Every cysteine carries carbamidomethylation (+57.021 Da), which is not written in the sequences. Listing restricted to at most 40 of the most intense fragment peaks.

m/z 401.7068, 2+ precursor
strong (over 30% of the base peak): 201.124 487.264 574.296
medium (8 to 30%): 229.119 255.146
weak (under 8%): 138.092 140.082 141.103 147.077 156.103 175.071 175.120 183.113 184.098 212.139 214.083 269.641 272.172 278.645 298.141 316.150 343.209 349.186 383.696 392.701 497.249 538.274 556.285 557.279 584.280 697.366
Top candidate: DLSSGAPR
Match confidence: confident
Modified residues: none; Monoisotopic mass: 801.3981 Da; Precursor mass error: +1.2 ppm; Cleavages seen: 5 of 7; Protein: Carbohydrate sulfotransferase 8 (CHST8, Q9H2A9); Residues: 78-85; Species: Homo sapiens; Measured neutral mass: 801.399 Da; Order taken from the database: D1-L2, S4-G5
Identified fragments:
* 574.296 = y6
* 201.124 = a2
* 487.264 = y5
* 229.119 = b2
* 255.146 = y2-NH3
* 272.172 = y2
* 556.285 = y6-H2O
* 298.141 = b3-H2O
* 316.150 = b3
* 343.209 = y3
* 278.645 = y6-H2O++
* 175.071 = int(SS)
* 147.077 = int(SS-CO)
* 175.120 = y1
* 392.701 = prec-H2O++

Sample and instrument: Taxonomy: Homo sapiens. Proteins were proteolysed with trypsin. Fragmentation type: HCD.